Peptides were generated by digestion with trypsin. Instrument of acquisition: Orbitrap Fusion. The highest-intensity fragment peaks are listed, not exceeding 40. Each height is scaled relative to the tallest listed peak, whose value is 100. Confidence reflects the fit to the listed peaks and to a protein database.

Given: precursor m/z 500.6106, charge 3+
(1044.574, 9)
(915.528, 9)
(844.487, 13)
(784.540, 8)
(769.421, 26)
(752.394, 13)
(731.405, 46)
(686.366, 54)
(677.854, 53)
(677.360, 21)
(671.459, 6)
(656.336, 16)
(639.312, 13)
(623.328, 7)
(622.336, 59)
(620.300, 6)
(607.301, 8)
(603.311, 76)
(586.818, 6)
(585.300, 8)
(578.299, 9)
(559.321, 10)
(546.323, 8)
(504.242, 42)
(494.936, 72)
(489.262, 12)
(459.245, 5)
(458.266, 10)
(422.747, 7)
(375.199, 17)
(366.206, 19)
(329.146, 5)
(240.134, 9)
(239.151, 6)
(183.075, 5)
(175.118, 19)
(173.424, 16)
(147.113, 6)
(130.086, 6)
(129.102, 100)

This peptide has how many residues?
13 residues.

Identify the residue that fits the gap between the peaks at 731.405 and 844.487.
Taking the difference yields 113.082, in agreement with leucine or isoleucine (L/I), residue mass 113.084.

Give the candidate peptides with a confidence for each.
KQAQEAIKVEAER (99%)

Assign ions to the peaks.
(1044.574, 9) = y9
(915.528, 9) = y8
(844.487, 13) = y7
(784.540, 8) = ?
(769.421, 26) = b7
(752.394, 13) = b7-NH3
(731.405, 46) = y6
(686.366, 54) = y12++
(677.854, 53) = y12-NH3++
(677.360, 21) = y12-H2O++
(671.459, 6) = ?
(656.336, 16) = b6
(639.312, 13) = b6-NH3
(623.328, 7) = ?
(622.336, 59) = y11++
(620.300, 6) = ?
(607.301, 8) = ?
(603.311, 76) = y5
(586.818, 6) = y10++
(585.300, 8) = b5
(578.299, 9) = y10-NH3++
(559.321, 10) = ?
(546.323, 8) = ?
(504.242, 42) = y4
(494.936, 72) = p-NH3+++
(489.262, 12) = ?
(459.245, 5) = ?
(458.266, 10) = y8++
(422.747, 7) = y7++
(375.199, 17) = y3
(366.206, 19) = y6++
(329.146, 5) = internal AQE
(240.134, 9) = b2-NH3
(239.151, 6) = b2-H2O
(183.075, 5) = ?
(175.118, 19) = y1
(173.424, 16) = ?
(147.113, 6) = ?
(130.086, 6) = ?
(129.102, 100) = ?

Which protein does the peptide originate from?
Uncharacterized protein (CLOSTASPAR_05913, C0D9G3, [Clostridium] asparagiforme), residues 18 to 30.

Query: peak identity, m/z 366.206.
The signal at m/z 366.206 is annotated y6++: the last 6 residues (KVEAER), charge 2+.

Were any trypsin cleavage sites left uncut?
It contains 2, located after K1 and K8.

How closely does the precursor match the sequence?
Using the theoretical m/z of 500.6107, one obtains an error of -0.3 ppm.